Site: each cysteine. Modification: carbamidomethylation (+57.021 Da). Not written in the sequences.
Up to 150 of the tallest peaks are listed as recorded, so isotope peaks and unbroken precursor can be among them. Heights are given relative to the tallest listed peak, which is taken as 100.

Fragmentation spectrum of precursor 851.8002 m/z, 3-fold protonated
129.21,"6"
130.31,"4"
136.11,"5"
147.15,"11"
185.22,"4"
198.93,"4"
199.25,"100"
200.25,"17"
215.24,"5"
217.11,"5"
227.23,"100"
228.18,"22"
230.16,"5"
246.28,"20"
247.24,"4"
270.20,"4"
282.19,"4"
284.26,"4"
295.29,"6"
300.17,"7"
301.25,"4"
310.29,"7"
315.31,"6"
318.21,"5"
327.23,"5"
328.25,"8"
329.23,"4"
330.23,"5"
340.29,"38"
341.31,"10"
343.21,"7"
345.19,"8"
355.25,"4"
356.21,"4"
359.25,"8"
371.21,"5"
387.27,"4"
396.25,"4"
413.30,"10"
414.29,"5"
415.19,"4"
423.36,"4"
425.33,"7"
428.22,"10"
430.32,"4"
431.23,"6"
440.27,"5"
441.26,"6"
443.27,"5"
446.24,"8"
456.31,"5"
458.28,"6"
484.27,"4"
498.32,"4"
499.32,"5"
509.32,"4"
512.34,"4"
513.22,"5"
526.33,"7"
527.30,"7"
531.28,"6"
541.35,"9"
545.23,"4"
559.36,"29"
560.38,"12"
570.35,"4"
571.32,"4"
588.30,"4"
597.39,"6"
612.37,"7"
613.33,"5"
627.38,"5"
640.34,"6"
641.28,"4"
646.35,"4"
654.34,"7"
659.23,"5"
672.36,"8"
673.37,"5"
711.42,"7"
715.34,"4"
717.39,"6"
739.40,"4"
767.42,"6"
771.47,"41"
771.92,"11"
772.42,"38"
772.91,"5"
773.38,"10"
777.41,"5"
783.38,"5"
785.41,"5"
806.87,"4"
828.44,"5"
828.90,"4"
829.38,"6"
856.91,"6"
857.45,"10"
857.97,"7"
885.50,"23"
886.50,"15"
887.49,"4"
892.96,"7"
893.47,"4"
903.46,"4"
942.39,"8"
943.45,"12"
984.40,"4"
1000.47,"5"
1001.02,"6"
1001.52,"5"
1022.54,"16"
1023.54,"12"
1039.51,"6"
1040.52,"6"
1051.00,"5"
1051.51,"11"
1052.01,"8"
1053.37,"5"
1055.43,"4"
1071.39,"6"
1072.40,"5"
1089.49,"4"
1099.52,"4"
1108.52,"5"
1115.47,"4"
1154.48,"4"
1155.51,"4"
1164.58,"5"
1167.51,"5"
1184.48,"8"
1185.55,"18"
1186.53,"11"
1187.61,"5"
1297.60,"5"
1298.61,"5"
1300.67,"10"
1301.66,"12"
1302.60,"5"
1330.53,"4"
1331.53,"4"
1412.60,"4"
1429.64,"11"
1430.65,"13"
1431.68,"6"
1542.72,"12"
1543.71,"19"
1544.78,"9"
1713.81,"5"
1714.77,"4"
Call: LILLTDTAGILEDYHNPDSLIVK (0.99)
Elemental formula: C116H189N27O37; Theoretical neutral mass: 2552.3738 Da; Error: +2.0 ppm; Explained intensity: 42%; Bonds covered: 18 of 22; Taxon: Trichodesmium erythraeum; Precursor neutral mass: 2552.379 Da; Order not fixed by the main ion series: T7-A8, P17-D18, S19-L20
Peaks accounted for: 136.11: imm(Y); 147.15: y1; 199.25: a2; 227.23: b2; 246.28: y2; 340.29: b3; 359.25: y3; 541.35: y5-H2O; 559.36: y5; 560.38: y5 isotope; 715.34: y12^2+; 771.47: y7; 771.92: y13^2+; 828.44: y14^2+; 856.91: y15^2+; 885.50: y8; 886.50: y8 isotope; 943.45: y17^2+; 1000.47: y18^2+; 1022.54: y9; 1023.54: y9 isotope; 1051.51: y19^2+; 1185.55: y10; 1186.53: y10 isotope; 1300.67: y11; 1429.64: y12; 1542.72: y13

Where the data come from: Sample species: Trichodesmium erythraeum IMS101. Conditions of this sample: strain: IMS101. The digest was prepared with trypsin. MS instrument: Orbitrap Fusion. Expect fragment mass errors of up to 0.5 m/z.